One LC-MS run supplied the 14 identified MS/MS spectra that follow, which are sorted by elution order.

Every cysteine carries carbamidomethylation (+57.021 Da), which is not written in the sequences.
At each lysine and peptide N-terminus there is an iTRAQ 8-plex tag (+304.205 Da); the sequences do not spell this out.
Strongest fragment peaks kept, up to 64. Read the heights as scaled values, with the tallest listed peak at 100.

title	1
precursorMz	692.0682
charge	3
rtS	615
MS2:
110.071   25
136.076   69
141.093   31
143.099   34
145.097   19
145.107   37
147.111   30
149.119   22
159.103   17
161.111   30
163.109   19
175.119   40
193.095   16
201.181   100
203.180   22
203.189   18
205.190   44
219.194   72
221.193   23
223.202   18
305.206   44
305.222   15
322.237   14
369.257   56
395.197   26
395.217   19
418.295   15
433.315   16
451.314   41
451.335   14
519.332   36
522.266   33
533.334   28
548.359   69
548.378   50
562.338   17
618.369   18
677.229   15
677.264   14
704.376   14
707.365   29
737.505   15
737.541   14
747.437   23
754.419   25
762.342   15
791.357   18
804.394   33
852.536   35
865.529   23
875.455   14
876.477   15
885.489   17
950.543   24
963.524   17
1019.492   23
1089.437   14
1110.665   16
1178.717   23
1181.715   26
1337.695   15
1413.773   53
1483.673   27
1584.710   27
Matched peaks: 451.314 [y1]; 548.378 [y2]; 1337.695 [y9]; 737.505 [b1]; 369.257 [b1²⁺]; 1413.773 [b7]; 707.365 [b7²⁺]; 136.076 [imm. Y]
Peptide candidates: {"KPEGYDDIPK": 0.90}
Calculated mass: 2073.1874 Da
Mass error: -2.2 ppm
Cleavages seen: 4 of 9
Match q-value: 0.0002
Observed mass: 2073.183 Da

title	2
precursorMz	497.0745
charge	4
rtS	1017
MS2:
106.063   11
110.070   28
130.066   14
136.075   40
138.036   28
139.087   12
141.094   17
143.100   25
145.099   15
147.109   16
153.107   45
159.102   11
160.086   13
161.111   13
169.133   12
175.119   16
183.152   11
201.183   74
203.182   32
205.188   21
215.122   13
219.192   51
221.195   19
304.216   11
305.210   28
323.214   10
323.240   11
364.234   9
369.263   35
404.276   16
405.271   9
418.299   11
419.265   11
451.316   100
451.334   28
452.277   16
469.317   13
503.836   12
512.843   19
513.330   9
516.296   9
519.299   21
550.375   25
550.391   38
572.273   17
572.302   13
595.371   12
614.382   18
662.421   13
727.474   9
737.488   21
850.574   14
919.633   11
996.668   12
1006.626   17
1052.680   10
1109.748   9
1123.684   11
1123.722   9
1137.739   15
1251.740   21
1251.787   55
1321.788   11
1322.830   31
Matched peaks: 451.316 [y1]; 550.391 [y2]; 369.263 [b1²⁺]; 469.317 [b3²⁺]; 512.843 [b4²⁺]; 1137.739 [b5]; 1251.787 [b6]; 1322.830 [b7]; 919.633 [b3-H2O]; 503.836 [b4-H2O²⁺]; 1109.748 [a5]
Peptide candidates: {"KISSINAIVK": 0.99}
Calculated mass: 1984.2813 Da
Mass error: -6.2 ppm
Cleavages seen: 8 of 9
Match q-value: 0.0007
Observed mass: 1984.269 Da

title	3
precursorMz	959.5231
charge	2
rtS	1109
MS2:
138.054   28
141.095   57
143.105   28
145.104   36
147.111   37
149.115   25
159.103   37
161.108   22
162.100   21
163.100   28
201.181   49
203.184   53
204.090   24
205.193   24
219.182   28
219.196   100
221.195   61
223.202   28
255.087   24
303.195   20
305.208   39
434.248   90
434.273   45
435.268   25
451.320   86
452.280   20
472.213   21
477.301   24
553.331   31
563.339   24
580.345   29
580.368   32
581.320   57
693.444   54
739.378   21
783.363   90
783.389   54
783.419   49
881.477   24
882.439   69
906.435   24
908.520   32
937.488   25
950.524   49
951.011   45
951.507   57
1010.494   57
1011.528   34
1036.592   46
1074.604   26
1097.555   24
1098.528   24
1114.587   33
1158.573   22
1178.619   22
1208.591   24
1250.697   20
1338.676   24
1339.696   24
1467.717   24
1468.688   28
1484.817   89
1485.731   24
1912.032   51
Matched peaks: 451.320 [y1]; 580.368 [y2]; 693.444 [y3]; 908.520 [y5]; 1036.592 [y6]; 1250.697 [y8]; 1484.817 [y10]; 434.248 [b1]; 581.320 [b2]; 783.389 [b4]; 882.439 [b5]; 1010.494 [b6]; 1097.555 [b7]; 1338.676 [b9]; 1467.717 [b10]; 563.339 [y2-NH3]; 1208.591 [b8-NH3]; 553.331 [a2]; 950.524 [parent-H2O²⁺]; 951.011 [parent-NH3²⁺]; 951.507 [parent-NH3²⁺ isotope]
Peptide candidates: {"EFSDVQSQIEK": 0.99}
Calculated mass: 1917.0305 Da
Mass error: +0.6 ppm
Cleavages seen: 10 of 10
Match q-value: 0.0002
Observed mass: 1917.032 Da

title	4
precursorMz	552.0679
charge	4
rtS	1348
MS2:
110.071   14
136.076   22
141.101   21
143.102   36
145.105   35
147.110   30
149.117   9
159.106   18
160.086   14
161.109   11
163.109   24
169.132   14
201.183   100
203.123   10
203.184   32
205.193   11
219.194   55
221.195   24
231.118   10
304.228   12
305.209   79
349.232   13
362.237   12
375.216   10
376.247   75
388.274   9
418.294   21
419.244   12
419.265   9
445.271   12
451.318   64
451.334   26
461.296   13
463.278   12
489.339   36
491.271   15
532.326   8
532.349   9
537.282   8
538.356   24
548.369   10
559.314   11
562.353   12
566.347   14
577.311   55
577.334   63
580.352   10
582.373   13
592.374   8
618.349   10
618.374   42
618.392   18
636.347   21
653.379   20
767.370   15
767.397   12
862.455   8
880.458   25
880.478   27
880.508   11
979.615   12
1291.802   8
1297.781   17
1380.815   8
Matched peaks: 451.318 [y1]; 538.356 [y2]; 653.379 [y3]; 376.247 [b1]; 489.339 [b2]; 618.374 [b3]; 582.373 [b5²⁺]; 636.347 [y3-NH3]; 767.397 [y4-NH3]
Peptide candidates: {"ALEIKEEMDSK": 0.99}
Calculated mass: 2204.2490 Da
Mass error: -3.0 ppm
Cleavages seen: 7 of 10
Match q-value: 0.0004
Observed mass: 2204.242 Da

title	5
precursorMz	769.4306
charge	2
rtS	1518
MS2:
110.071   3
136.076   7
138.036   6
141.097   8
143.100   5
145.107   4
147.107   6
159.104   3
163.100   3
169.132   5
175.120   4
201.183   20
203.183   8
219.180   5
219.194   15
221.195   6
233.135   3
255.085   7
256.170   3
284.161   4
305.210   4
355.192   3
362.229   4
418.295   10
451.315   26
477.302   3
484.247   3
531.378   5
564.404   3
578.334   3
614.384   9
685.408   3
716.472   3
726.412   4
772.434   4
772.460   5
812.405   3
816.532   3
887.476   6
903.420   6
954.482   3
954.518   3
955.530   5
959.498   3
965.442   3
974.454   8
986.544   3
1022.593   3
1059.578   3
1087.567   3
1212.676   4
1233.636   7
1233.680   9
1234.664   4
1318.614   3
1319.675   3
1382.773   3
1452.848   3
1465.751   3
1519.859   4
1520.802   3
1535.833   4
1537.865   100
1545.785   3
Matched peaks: 451.315 [y1]; 564.404 [y2]; 362.229 [b1]; 903.420 [b5]; 974.454 [b6]; 1087.567 [b7]; 305.210 [tag ion]
Peptide candidates: {"GSCFFALK": 0.90}
Calculated mass: 1536.8584 Da
Mass error: -7.6 ppm
Cleavages seen: 4 of 7
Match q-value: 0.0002
Observed mass: 1536.847 Da

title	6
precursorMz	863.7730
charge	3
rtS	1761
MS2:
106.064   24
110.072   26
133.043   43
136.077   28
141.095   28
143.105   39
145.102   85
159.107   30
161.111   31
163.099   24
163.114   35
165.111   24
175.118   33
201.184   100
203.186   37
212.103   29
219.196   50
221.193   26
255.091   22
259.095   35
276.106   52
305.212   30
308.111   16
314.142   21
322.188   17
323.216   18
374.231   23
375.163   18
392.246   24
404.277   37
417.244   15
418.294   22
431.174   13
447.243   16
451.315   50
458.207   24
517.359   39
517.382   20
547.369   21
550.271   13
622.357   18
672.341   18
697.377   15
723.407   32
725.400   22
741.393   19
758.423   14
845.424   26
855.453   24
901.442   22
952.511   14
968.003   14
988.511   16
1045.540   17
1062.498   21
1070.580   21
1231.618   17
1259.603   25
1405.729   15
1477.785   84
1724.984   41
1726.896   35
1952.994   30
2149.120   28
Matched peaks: 276.106 [y2]; 392.246 [b1]; 901.442 [b5]; 1477.785 [b8]; 1952.994 [b12]; 622.357 [b3-H2O]; 723.407 [b4-H2O]; 968.003 [b12-H2O²⁺]; 2149.120 [b14-H2O]; 133.043 [imm. C(cam)]; 136.077 [imm. Y]; 305.212 [tag ion]
Peptide candidates: {"STFTCSGKPNYTITFCP": 0.90}
Calculated mass: 2588.2865 Da
Mass error: +4.1 ppm
Cleavages seen: 5 of 16
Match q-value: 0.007
Observed mass: 2588.297 Da

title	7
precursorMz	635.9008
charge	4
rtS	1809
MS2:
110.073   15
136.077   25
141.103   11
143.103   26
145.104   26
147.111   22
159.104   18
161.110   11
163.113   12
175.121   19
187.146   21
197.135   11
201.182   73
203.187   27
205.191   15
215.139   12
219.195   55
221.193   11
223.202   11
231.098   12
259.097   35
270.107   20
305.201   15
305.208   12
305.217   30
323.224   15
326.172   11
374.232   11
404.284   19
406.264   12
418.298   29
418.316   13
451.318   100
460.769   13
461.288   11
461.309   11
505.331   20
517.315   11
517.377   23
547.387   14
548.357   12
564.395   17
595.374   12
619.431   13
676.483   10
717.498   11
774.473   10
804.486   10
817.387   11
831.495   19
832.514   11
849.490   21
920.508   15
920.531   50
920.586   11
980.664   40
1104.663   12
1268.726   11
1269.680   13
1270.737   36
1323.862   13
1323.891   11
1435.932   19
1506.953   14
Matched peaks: 451.318 [y1]; 980.664 [y3]; 547.387 [y4²⁺]; 1323.862 [y6]; 418.298 [b1]; 849.490 [b6]; 920.531 [b7]; 1104.663 [b9]; 774.473 [b5-H2O]; 831.495 [b6-H2O]
Peptide candidates: {"IVSSTGALALTEIPKK": 0.98}
Calculated mass: 2539.5717 Da
Mass error: +0.9 ppm
Cleavages seen: 8 of 15
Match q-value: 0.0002
Observed mass: 2539.574 Da

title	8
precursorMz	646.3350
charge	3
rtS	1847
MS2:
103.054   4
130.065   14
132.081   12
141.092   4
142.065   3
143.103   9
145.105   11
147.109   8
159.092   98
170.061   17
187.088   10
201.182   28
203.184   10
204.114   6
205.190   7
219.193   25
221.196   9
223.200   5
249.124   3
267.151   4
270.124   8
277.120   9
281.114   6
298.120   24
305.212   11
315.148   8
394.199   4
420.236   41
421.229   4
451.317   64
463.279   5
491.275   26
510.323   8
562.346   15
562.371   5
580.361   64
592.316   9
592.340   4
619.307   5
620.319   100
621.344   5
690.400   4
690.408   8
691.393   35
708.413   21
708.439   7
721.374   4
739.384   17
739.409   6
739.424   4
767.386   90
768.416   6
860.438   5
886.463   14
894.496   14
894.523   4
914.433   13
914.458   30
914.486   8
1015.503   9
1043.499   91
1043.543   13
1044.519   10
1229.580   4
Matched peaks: 451.317 [y1]; 580.361 [y2]; 708.413 [y3]; 894.496 [y4]; 420.236 [b1]; 491.275 [b2]; 620.319 [b3]; 767.386 [b4]; 914.458 [b5]; 1043.499 [b6]; 1229.580 [b7]; 562.346 [y2-H2O]; 690.408 [y3-H2O]; 691.393 [y3-NH3]; 463.279 [a2]; 592.316 [a3]; 886.463 [a5]; 1015.503 [a6]; 249.124 [int. EF-CO]; 277.120 [int. EF]; 159.092 [imm. W]; 305.212 [tag ion]
Peptide candidates: {"DAEFFEWQEK": 0.99}
Calculated mass: 1935.9828 Da
Mass error: +0.2 ppm
Cleavages seen: 9 of 9
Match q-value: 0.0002
Observed mass: 1935.983 Da

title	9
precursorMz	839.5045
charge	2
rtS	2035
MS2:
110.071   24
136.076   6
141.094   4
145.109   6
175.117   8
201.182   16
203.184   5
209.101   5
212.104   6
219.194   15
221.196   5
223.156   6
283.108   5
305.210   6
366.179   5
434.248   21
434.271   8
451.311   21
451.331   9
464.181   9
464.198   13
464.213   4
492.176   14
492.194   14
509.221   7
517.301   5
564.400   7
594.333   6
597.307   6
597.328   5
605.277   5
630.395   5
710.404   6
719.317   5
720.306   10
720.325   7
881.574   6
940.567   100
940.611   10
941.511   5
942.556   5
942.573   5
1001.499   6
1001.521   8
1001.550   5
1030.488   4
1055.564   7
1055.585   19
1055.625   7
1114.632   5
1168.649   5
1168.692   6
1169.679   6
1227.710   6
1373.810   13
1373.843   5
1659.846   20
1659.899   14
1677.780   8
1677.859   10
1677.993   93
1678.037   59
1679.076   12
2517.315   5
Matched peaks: 451.311 [y1]; 564.400 [y2]; 881.574 [y5]; 434.248 [b1]; 597.328 [b2]; 710.404 [b3]; 1001.521 [b6]; 1227.710 [b8]; 1677.993 [parent]; 136.076 [imm. Y]; 305.210 [tag ion]
Peptide candidates: {"EYLSGFILK": 0.90}
Calculated mass: 1676.9963 Da
Mass error: -1.1 ppm
Cleavages seen: 7 of 8
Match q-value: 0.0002
Observed mass: 1676.994 Da

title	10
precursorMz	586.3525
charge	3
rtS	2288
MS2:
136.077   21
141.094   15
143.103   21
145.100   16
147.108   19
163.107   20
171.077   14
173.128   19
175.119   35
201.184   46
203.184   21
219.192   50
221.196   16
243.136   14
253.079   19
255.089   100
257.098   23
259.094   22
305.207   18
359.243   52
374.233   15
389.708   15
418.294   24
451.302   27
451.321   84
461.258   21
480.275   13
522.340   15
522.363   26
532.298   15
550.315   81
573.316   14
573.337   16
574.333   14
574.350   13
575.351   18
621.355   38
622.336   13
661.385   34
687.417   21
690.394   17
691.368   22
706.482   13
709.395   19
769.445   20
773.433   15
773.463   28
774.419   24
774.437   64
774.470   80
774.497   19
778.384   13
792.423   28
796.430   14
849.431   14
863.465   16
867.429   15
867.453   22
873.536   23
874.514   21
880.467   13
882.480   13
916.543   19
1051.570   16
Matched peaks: 451.321 [y1]; 522.363 [y2]; 706.482 [y4]; 709.395 [b4]; 796.430 [b5]; 867.453 [b6]; 1051.570 [b8]; 691.368 [b4-H2O]; 849.431 [b6-H2O]
Peptide candidates: {"DAAFSALAAIAK": 0.90}
Calculated mass: 1756.0344 Da
Mass error: +0.7 ppm
Cleavages seen: 6 of 11
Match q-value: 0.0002
Observed mass: 1756.036 Da

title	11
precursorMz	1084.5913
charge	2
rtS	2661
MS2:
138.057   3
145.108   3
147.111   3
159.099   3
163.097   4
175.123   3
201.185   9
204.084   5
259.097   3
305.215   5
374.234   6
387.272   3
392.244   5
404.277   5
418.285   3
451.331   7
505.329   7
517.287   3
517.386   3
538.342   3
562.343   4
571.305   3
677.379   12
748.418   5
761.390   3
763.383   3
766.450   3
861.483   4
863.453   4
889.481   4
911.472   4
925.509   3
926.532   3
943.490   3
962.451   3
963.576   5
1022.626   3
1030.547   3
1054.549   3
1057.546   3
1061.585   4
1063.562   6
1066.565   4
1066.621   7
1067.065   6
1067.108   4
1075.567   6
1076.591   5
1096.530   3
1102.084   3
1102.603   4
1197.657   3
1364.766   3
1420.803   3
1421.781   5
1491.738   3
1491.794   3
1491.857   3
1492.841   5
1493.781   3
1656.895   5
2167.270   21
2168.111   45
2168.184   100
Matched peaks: 1054.549 [y10]; 1491.794 [y15]; 392.244 [b1]; 505.329 [b2]; 562.343 [b3]; 677.379 [b4]; 748.418 [b5]; 1075.567 [parent-H2O²⁺]; 305.215 [tag ion]
Peptide candidates: {"SIGDAGPVIEAGGIFAYAR": 0.90}
Calculated mass: 2167.1580 Da
Mass error: +4.6 ppm
Cleavages seen: 6 of 18
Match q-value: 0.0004
Observed mass: 2167.168 Da

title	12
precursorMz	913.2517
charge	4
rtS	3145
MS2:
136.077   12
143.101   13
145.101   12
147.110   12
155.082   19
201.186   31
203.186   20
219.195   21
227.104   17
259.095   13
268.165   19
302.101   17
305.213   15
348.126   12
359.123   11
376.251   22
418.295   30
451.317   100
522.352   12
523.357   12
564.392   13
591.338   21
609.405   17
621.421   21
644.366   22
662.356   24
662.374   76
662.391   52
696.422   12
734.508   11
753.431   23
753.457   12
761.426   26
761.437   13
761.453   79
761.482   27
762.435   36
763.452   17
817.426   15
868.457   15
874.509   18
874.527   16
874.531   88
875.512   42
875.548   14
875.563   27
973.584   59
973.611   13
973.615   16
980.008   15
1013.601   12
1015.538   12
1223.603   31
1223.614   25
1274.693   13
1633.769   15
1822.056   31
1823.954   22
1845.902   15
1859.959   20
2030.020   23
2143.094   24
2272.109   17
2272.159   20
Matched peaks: 451.317 [y1]; 564.392 [y2]; 621.421 [y3]; 734.508 [y4]; 418.295 [b1]; 817.426 [b13²⁺]; 1845.902 [b15]; 980.008 [b16²⁺]; 2030.020 [b17]; 2143.094 [b18]; 2272.159 [b19]; 268.165 [int. PGL]; 136.077 [imm. Y]; 305.213 [tag ion]
Peptide candidates: {"LAGPFDYGSGHVQPDLAIEPGLVYDIGLK": 0.90}
Calculated mass: 3648.9653 Da
Mass error: +3.4 ppm
Cleavages seen: 11 of 28
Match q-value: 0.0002
Observed mass: 3648.978 Da

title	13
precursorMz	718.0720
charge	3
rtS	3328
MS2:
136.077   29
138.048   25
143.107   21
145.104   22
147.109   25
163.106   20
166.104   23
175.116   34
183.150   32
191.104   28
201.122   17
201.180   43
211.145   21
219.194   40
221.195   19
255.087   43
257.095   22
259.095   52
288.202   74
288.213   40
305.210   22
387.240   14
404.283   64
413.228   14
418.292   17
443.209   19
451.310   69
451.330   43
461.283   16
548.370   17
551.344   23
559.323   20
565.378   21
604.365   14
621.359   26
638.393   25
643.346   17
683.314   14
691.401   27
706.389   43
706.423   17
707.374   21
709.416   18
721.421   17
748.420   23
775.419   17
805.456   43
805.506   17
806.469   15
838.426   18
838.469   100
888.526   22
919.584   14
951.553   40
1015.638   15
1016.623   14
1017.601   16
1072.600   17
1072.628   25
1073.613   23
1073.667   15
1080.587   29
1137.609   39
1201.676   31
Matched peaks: 175.116 [y1]; 288.202 [y2]; 559.323 [y5]; 706.389 [y6]; 805.456 [y7]; 1072.628 [y10]; 1201.676 [y11]; 404.283 [b1]; 551.344 [b2]; 638.393 [b3]; 709.416 [b4]; 838.469 [b5]; 951.553 [b6]; 1080.587 [b7]; 1137.609 [b8]; 691.401 [b4-H2O]
Peptide candidates: {"VFSAELEGPIVFVGDIR": 0.99}
Calculated mass: 2151.1883 Da
Mass error: +2.7 ppm
Cleavages seen: 13 of 16
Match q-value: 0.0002
Observed mass: 2151.194 Da

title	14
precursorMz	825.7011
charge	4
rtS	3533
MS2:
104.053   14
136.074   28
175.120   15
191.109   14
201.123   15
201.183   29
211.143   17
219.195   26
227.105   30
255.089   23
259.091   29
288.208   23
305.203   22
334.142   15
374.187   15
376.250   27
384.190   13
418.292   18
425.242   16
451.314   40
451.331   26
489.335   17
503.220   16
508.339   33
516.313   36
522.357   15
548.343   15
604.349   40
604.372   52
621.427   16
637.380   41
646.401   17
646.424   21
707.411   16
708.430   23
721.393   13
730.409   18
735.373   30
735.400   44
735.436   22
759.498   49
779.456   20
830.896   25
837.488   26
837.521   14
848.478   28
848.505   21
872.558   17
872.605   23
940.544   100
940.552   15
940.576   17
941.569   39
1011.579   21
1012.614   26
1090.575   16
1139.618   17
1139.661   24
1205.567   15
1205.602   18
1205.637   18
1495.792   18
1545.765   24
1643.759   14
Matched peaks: 175.120 [y1]; 288.208 [y2]; 516.313 [y4]; 730.409 [y6]; 940.544 [y8]; 1011.579 [y9]; 1139.661 [y10]; 376.250 [b1]; 489.335 [b2]; 604.372 [b3]; 735.400 [b4]; 848.478 [b5]; 1090.575 [b7]; 1205.602 [b8]; 425.242 [int. PLVD]; 104.053 [imm. M]
Peptide candidates: {"ALDMIQNDPELASLTMIQAPLVDVEIR": 0.99}
Calculated mass: 3298.7460 Da
Mass error: +8.9 ppm
Cleavages seen: 14 of 26
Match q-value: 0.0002
Observed mass: 3298.775 Da

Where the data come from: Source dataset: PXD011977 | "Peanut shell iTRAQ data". The sample comes from Arachis hypogaea. Recorded for this sample: run type: fraction series; material: shell; extract: high-pH reversed-phase peptide fraction; itraq channels: mixed treatment conditions. The peptides result from digestion with trypsin. Mass spectrometer used: TripleTOF 5600.